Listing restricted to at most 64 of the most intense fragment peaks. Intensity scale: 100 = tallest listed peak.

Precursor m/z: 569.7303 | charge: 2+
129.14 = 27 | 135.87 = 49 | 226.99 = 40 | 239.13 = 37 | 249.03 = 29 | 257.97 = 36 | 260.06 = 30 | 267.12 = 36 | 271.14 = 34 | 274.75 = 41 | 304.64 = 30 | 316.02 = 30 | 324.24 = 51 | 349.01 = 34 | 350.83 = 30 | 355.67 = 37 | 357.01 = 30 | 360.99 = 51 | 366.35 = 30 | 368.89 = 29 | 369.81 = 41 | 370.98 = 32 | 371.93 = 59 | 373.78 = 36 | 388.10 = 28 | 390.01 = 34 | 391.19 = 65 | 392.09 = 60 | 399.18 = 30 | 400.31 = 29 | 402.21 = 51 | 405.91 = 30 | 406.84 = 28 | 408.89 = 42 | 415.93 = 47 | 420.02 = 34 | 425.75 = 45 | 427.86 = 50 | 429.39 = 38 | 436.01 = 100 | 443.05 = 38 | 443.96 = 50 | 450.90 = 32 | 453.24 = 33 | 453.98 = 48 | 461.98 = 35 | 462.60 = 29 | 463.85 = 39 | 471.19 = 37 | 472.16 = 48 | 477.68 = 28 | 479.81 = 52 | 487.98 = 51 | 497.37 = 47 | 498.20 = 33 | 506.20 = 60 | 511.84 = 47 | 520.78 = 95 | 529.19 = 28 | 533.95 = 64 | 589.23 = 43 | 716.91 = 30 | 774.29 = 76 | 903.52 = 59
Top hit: HEGKT(+79.97)DSER
Assignment confidence: about even, 55%
Other possibilities: HEGKTDS(+79.97)ER - about even, 40%
Same sequence; the site is what is uncertain.
Protein: Band 4.1-like protein 3 (Epb41l3, Q9WV92); Protein positions: 525-533
Fragment ions (top candidate): 520.78 precursor-H3PO4^2 | 774.29 y7-H3PO4 | 391.19 y3 | 506.20 y4 | 324.24 b3 | 589.23 y5-H3PO4 | 239.13 a2 | 267.12 b2 | 399.18 y6-H2O^2 | 249.03 b2-H2O

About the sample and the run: Taxon: Mus musculus. Instrument | Orbitrap Fusion Lumos. Fragment masses are of low resolution, good to about 0.5 m/z.